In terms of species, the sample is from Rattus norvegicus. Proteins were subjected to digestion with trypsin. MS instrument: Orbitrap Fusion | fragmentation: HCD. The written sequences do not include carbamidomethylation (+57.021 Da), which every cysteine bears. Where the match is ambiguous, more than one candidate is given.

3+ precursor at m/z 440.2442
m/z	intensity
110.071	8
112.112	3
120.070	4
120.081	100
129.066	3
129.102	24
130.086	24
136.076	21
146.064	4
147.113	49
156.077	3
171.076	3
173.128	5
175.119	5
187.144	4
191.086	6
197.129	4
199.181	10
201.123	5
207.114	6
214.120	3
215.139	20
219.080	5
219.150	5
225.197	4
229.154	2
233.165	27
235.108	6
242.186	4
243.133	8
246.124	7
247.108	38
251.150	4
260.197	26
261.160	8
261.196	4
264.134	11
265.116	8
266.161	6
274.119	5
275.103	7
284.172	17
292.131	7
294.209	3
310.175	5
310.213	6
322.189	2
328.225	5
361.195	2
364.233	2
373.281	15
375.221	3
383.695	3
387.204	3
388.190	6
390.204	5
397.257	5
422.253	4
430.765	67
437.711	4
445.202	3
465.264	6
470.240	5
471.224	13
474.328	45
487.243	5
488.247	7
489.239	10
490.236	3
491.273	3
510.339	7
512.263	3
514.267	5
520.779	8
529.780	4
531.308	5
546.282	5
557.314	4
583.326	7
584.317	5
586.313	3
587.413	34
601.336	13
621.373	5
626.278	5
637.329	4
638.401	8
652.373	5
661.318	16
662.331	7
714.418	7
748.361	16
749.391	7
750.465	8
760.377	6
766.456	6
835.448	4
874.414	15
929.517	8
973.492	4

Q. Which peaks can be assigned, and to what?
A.
y1 +K: 147.113
y2 +H: 284.172
y3 +I: 397.257
y4 +L: 510.339
y5 +Q: 638.401
y6 +Q: 766.456
y7 +Y: 929.517
y7(2+): 465.264
y8(2+) +E: 529.780
b2 +FL: 261.160
b3 +E: 390.204
y1-18: 129.102
y1-17: 130.086
y2-18: 266.161
y5-17: 621.373
y6-17(2+): 375.221
y8-18(2+): 520.779
a2: 233.165
internal LIH: 364.233
immonium H: 110.071
immonium F: 120.081
immonium Y: 136.076

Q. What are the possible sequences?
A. FLEYQQLIHK [almost certain, 99%]